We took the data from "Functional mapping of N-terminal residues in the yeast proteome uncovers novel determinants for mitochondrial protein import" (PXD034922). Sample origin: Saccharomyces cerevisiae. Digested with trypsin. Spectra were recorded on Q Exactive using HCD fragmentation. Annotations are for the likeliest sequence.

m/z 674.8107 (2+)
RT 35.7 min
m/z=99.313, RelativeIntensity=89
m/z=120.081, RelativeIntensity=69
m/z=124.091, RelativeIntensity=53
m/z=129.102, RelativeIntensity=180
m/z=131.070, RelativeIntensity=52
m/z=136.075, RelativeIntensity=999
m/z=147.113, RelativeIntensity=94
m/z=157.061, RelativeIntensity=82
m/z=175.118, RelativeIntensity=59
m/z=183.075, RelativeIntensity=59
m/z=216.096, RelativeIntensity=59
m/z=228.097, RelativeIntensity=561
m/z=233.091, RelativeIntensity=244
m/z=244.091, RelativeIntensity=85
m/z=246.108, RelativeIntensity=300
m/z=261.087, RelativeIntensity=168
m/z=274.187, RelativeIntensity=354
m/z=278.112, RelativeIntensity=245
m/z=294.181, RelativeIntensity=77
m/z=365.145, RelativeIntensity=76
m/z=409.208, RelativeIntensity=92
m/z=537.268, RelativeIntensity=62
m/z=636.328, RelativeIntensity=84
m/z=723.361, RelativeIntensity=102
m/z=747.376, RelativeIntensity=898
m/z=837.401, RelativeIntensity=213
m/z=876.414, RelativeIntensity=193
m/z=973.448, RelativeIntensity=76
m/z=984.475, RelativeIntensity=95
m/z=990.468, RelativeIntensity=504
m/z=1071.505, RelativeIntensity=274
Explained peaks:
  147.113 y1 +K
  294.181 y2 +F
  409.208 y3 +D
  537.268 y4 +Q
  636.328 y5 +V
  723.361 y6 +S
  837.401 y7 +N
  984.475 y8 +F
  1071.505 y9 +S
  278.112 b2 +YN
  365.145 b3 +S
  129.102 y1-H2O
  261.087 b2-NH3
  216.096 internal QD-CO
  244.091 internal QD
  120.081 Imm-F
  136.075 Imm-Y
Proposed peptide: YNSFNSVQDFK, probability 0.99
Modified residues: none; Elemental formula: C61H85N15O20; Calculated mass: 1347.6095 Da; Mass error: -2.0 ppm; Share of listed intensity explained: 46%; Bonds covered: 9 of 10; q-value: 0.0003; Species: Saccharomyces cerevisiae; Order taken from the database: Y1-N2